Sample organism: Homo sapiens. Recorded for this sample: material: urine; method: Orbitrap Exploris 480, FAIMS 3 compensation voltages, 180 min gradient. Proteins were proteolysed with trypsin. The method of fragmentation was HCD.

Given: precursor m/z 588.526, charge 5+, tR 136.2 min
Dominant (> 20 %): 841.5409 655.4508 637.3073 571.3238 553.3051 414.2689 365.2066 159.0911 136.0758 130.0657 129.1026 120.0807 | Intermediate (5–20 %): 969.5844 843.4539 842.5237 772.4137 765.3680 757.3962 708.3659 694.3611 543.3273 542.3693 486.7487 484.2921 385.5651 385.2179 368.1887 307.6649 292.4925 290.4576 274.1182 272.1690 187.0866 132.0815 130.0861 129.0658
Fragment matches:
m/z 414.2689: y4
m/z 542.3693: y5
m/z 655.4508: y6
m/z 841.5409: y7
m/z 969.5844: y8
m/z 385.2179: b3
m/z 484.2921: b4
m/z 571.3238: b5
m/z 757.3962: b6
m/z 708.3659: b12²⁺
m/z 129.1026: y1-H2O
m/z 130.0861: y1-NH3
m/z 368.1887: b3-NH3
m/z 553.3051: b5-H2O
m/z 543.3273: a5
m/z 274.1182: int. SW
m/z 159.0911: Imm-W
Interpretation: LRN[+0.9840]VSWATGRSWLAELQQWLKPGLK
Confidence: highly likely
Other contenders: none in contention
Modified residues: deamidation on N3
Chemical formula: C136H212N38O35
Explained intensity: 56%
Backbone bonds with an ion: 10 of 24
Organism: Homo sapiens